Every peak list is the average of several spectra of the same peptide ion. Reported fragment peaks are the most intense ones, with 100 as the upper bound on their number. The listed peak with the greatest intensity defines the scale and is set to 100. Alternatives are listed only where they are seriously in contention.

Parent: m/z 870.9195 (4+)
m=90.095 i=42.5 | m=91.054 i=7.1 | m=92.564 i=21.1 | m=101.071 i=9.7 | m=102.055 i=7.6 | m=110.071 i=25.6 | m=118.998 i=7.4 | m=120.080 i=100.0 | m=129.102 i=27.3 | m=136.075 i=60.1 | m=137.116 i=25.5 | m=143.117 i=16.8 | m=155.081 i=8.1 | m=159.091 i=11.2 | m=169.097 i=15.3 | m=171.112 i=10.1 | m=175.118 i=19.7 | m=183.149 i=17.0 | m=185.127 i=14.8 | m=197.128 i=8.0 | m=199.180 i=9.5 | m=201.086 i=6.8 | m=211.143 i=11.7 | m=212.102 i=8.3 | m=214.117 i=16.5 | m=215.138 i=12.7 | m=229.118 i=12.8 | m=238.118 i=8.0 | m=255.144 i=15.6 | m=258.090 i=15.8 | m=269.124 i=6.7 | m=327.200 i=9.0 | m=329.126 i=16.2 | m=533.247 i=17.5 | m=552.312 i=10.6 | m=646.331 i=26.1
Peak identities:
120.080,F immonium
136.075,Y immonium
646.331,y6+
110.071,H immonium
175.118,y1+
533.247,y5+
183.149,int(LP-CO)
143.117,int(IG-CO)
214.117,b2+
329.126,int(PC[+57.0215]A)
258.090,int(PC[+57.0215])
255.144,y2-NH3+
169.097,int(AP)
185.127,int(AI)
229.118,int(ID)
211.143,int(LP)
171.112,int(IG)
101.071,Q immonium
327.200,b3+
102.055,E immonium
Peptide call: VNLIGEHTDYNDGFVLPC[+57.0215]AIDYQTVISCAPR - 0.60; or something unlisted - 0.40

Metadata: Sample organism: Escherichia coli. Fragmentation type: HCD.